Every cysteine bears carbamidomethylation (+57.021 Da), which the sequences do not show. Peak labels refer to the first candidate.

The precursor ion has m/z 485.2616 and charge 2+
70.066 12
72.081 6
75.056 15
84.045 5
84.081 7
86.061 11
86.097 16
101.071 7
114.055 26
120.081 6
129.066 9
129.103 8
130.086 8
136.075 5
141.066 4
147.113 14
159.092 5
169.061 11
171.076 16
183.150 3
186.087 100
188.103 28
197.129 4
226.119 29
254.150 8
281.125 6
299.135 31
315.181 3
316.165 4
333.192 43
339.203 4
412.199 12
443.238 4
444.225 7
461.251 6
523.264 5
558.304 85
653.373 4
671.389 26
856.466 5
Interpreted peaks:
  147.11 y1 +K
  333.19 y2 +W
  461.25 y3 +Q
  558.30 y4 +P
  671.39 y5 +L
  856.47 y7 +GQ
  114.06 b1 +[+42.0106]-A
  171.08 b2 +G
  299.14 b3 +Q
  129.10 y1-H2O
  130.09 y1-NH3
  315.18 y2-H2O
  316.17 y2-NH3
  443.24 y3-H2O
  444.23 y3-NH3
  281.13 b3-H2O
  86.06 a1
  186.09 internal-GQ
  226.12 internal-PQ
  339.20 internal-QLP
  412.20 internal-PQW
  70.07 imm(P)
  84.05 imm(Q-NH3)
  84.08 imm(K-NH3)
  86.10 imm(L/I)
  101.07 imm(Q)
  159.09 imm(W)
Candidates, best first:
  [+42.0106]-AGQLPQWK | near certain, 99%
Chemical formula: C45H68N12O12; Cleavages seen: 7 of 7; Source protein: Orotate phosphoribosyltransferase (BJF96_g144, A0A2J8CHD8); Protein positions: 2-9; Organism: Verticillium dahliae

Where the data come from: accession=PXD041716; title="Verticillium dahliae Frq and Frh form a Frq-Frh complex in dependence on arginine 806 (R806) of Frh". Taxonomy: Verticillium dahliae JR2. The sample was digested using trypsin. Data acquired on Q Exactive HF. Multiply charged fragments may be listed at their singly charged m/z, since the data were charge-deconvoluted.